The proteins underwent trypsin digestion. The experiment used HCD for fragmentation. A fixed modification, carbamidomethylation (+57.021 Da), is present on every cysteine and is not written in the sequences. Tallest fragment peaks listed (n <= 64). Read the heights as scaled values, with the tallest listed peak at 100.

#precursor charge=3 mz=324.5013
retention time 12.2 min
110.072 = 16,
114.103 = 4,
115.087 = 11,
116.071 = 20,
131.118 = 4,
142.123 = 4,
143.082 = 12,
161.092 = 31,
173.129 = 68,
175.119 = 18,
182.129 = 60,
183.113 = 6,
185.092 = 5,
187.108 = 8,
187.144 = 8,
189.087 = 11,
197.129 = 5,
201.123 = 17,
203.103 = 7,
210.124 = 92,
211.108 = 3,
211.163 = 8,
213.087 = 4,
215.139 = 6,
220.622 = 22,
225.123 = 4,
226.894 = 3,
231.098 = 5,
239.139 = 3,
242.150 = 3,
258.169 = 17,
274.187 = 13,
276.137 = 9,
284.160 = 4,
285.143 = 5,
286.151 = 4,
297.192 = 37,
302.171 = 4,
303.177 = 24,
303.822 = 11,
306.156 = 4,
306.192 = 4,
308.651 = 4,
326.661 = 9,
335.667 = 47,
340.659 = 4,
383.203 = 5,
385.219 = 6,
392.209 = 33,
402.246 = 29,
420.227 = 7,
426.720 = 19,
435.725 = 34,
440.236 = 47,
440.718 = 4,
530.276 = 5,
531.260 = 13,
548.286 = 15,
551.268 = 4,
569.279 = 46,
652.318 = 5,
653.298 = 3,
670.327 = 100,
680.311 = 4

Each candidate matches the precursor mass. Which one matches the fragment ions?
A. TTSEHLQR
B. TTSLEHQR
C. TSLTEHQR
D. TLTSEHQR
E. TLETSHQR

The answer is C, TSLTEHQR.

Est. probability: 99%
Peak assignments: immonium H = 110.072; a_2 = 161.092; int SL-CO = 173.129; y_1 = 175.119; int SL-H2O = 183.113; int LT-CO = 187.144; b_2 = 189.087; int LT-H2O = 197.129; int SL = 201.123; int TE-CO = 203.103; int TE-H2O = 213.087; int LT = 215.139; y_3++ = 220.622; int TE = 231.098; y_4-H2O++ = 276.137; b_3-H2O = 284.160; y_4++ = 285.143; y_2-NH3 = 286.151; b_3 = 302.171; y_2 = 303.177; y_5-H2O++ = 326.661; y_5++ = 335.667; y_6-H2O++ = 383.203; y_6++ = 392.209; y_7-H2O++ = 426.720; y_7++ = 435.725; y_3 = 440.236; y_4-H2O = 551.268; y_4 = 569.279; y_5-H2O = 652.318; y_5-NH3 = 653.298; y_5 = 670.327